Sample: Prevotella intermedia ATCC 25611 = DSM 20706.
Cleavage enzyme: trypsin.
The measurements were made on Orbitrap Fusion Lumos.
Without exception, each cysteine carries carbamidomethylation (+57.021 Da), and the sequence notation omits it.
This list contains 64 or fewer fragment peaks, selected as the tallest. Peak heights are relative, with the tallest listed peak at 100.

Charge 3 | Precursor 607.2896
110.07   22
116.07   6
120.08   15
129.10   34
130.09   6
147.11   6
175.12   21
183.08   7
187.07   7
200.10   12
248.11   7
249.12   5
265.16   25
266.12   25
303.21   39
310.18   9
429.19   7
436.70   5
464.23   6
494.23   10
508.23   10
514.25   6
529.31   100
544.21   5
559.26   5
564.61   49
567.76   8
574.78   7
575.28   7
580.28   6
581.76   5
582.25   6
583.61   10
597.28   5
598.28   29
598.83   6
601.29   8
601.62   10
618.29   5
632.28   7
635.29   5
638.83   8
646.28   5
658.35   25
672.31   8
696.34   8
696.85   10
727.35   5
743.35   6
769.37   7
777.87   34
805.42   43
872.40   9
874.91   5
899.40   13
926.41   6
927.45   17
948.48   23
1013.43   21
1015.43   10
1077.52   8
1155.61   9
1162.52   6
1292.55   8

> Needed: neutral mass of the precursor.
The expression (m/z − 1.00728) × 3 evaluates to 1818.847 Da.

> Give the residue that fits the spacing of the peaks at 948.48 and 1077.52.
Observed 129.04, residue mass 129.04, matched to glutamate (E).

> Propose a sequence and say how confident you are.
AGHYDKAEE[+14.0157]FEPEKR
How sure: fairly high, 90%

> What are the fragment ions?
{"110.07": "immonium H", "120.08": "immonium F", "175.12": "y1", "248.11": "b3-H2O", "265.16": "y4(2+)", "266.12": "b3", "303.21": "y2", "429.19": "b4", "436.70": "b8(2+)", "508.23": "b9(2+)", "529.31": "y4", "544.21": "b5", "564.61": "y13(3+)", "574.78": "y9(2+)", "575.28": "y9(2+) isotope", "581.76": "b10(2+)", "583.61": "y14(3+)", "601.29": "prec-H2O(3+)", "601.62": "prec-NH3(3+)", "638.83": "y10(2+)", "646.28": "b11(2+)", "658.35": "y5", "672.31": "b6", "696.34": "y11(2+)", "696.85": "y11(2+) isotope", "743.35": "b7", "777.87": "y12(2+)", "805.42": "y6", "872.40": "b8", "874.91": "y14(2+)", "948.48": "y7", "1077.52": "y8", "1162.52": "b10"}